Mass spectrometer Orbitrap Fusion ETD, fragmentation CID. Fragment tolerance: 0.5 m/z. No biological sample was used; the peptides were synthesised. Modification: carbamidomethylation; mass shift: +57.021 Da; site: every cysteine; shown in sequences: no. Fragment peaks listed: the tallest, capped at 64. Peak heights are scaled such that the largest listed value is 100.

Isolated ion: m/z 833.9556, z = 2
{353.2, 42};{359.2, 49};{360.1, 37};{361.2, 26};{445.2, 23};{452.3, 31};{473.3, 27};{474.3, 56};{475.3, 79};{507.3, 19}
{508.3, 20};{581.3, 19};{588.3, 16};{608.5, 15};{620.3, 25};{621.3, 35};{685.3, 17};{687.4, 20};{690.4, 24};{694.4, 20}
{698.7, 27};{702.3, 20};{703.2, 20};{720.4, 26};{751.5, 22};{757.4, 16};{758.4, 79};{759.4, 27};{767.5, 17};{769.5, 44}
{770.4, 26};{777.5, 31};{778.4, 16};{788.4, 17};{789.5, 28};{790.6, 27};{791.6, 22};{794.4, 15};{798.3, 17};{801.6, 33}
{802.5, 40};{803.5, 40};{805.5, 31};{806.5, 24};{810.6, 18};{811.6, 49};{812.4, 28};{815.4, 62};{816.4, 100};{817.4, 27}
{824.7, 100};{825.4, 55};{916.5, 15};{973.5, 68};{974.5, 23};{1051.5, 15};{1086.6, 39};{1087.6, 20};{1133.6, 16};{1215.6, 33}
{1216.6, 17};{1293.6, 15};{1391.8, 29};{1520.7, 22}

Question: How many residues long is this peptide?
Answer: 14 residues in total.

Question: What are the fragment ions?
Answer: prec-H2O^2+ (824.7) | y8 (973.5) | b3 (353.2) | y6 (803.5) | y9 (1086.6) | y10 (1215.6) | b4 (452.3) | b12 (1391.8) | y5 (690.4) | y8 iso1 (974.5) | b13 (1520.7) | b7 (751.5) | b6 (694.4) | y9 iso1 (1087.6) | b5 (581.3) | y10 iso1 (1216.6) | b10 (1133.6) | y7 (916.5) | y10^2+ (608.5)

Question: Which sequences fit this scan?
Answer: [-17.0265]-QQLVELGLLREEEK
Confidence: confident
Runners-up: -

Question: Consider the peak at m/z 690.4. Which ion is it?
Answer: That peak, m/z 690.4, is y5: the last 5 residues (REEEK), charge 1+.